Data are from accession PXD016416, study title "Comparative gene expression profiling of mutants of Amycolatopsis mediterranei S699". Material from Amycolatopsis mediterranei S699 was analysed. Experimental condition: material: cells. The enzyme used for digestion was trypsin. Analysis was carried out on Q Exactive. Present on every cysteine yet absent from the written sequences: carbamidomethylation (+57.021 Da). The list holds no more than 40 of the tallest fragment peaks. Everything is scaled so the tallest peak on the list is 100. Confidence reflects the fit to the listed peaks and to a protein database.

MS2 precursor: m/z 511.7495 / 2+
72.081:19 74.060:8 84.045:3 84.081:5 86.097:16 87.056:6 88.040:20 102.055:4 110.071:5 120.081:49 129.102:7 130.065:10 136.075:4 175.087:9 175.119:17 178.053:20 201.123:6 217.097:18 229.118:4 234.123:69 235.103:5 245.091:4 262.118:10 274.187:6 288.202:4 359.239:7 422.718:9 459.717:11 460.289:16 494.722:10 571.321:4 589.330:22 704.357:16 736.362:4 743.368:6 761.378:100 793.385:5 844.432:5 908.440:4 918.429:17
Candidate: NFGDETALR
Probability: 0.99
Mods: none; Elemental formula: C43H67N13O16; Theoretical neutral mass: 1021.4829 Da; Error: +1.5 ppm; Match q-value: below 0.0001; From protein: CRP/FNR family transcriptional regulator (RAM_16465, A0A9R0NW85); Precursor neutral mass: 1021.484 Da
Ions assigned: 175.12 = y(1) | 288.20 = y(2) | 359.24 = y(3) | 460.29 = y(4) | 589.33 = y(5) | 704.36 = y(6) | 761.38 = y(7) | 908.44 = y(8) | 262.12 = b(2) | 571.32 = y(5)-H2O | 743.37 = y(7)-H2O | 245.09 = b(2)-NH3 | 87.06 = a(1) | 234.12 = a(2) | 74.06 = T immonium | 84.05 = E-H2O immonium | 86.10 = L/I immonium | 88.04 = D immonium | 102.06 = E immonium | 120.08 = F immonium